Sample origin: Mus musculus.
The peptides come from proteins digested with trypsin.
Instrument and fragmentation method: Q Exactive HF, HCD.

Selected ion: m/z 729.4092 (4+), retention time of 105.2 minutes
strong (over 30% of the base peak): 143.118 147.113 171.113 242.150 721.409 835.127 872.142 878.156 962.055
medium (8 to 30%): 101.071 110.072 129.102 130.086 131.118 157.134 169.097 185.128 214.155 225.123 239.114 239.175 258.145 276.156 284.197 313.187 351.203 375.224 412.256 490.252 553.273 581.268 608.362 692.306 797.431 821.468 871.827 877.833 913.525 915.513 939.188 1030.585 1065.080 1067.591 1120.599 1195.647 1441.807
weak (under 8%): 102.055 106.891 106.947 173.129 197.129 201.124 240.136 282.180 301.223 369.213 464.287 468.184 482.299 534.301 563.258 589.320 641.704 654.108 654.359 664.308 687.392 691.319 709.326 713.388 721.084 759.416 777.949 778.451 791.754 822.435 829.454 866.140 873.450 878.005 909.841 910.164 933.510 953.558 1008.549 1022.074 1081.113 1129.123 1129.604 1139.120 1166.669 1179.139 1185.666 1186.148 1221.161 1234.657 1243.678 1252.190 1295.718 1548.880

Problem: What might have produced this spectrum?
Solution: VAIQLNDTHPALSIPELMRILVDVEK
Confidence in the match: firm, 99%
Next best: none close

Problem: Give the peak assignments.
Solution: y(17)++ = 962.055, b(2) = 171.113, y(22)+++ = 835.127, a(2) = 143.118, int IQ = 242.150, y(12)++ = 721.409, y(1) = 147.113, y(21)+++ = 797.431, y(3) = 375.224, y(12) = 1441.807, y(24)+++ = 915.513, int AI-CO = 157.134, immonium H = 110.072, y(1)-H2O = 129.102, y(2) = 276.156, y(1)-NH3 = 130.086, b(3) = 284.197, y(2)-H2O = 258.145, y(25)+++ = 939.188, y(14)++ = 821.468, int TH = 239.114, int AIQ = 313.187, immonium Q = 101.071, y(16)++ = 913.525, y(10)++ = 608.362, y(18)++ = 1030.585, int PA = 169.097, b(4) = 412.256, int IQ-CO = 214.155, y(4) = 490.252, y(21)++ = 1195.647, int AI = 185.128, int NDTH = 468.184, y(19)++ = 1081.113, y(17)+++ = 641.704, y(18)+++ = 687.392, int PALS = 369.213, y(20)+++ = 759.416, y(22)++ = 1252.190, int PAL = 282.180, y(18)-NH3++ = 1022.074, int LS = 201.124, y(15)++ = 878.005, y(22)-NH3++ = 1243.678, y(5) = 589.320, immonium E = 102.055, y(13)++ isotope = 778.451, y(13)++ = 777.949, int PALSI = 482.299, int LS-CO = 173.129

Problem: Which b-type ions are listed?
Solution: b2, b3 and b4.